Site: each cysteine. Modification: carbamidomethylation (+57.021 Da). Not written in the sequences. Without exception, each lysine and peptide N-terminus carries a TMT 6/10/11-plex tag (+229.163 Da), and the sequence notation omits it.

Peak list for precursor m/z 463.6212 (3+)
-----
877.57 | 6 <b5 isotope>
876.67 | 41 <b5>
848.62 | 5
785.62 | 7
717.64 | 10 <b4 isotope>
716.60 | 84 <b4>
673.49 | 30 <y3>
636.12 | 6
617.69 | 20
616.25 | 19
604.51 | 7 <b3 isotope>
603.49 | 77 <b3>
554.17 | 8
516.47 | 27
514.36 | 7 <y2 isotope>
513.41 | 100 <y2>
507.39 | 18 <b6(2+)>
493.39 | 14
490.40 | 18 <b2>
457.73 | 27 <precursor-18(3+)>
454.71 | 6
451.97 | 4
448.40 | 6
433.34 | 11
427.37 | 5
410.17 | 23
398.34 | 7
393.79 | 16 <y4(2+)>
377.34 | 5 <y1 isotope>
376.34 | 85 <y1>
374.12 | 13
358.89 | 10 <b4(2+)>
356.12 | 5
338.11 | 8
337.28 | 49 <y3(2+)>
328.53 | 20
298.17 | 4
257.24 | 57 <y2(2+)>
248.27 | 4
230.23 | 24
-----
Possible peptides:
#1 LFLLCHK 99%
Molecular formula: C60[13C]8H111N13[15N]2O13S | Monoisotopic mass: 1387.8416 Da | Mass error: +0.2 ppm | Bond coverage: 5 of 6 | Protein's organism: Homo sapiens | Neutral mass: 1387.842 Da | Stretches of unproven order: L1-F2

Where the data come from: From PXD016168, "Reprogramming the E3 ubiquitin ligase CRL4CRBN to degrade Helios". Origin (species): Homo sapiens. Conditions of this sample: run type: fraction series; strain: Jurkat; material: cells; health: T-cell acute lymphoblastic leukemia cell line; time: 4 hours; tmt channels: vehicle (DMSO) x3, ALV1 1 µM, ALV2 1 µM; fraction: 20. Digestion of the proteins employed trypsin. The instrument in this experiment was Orbitrap Fusion Lumos; ions were fragmented by CID. Fragment m/z values are accurate only to about 0.5.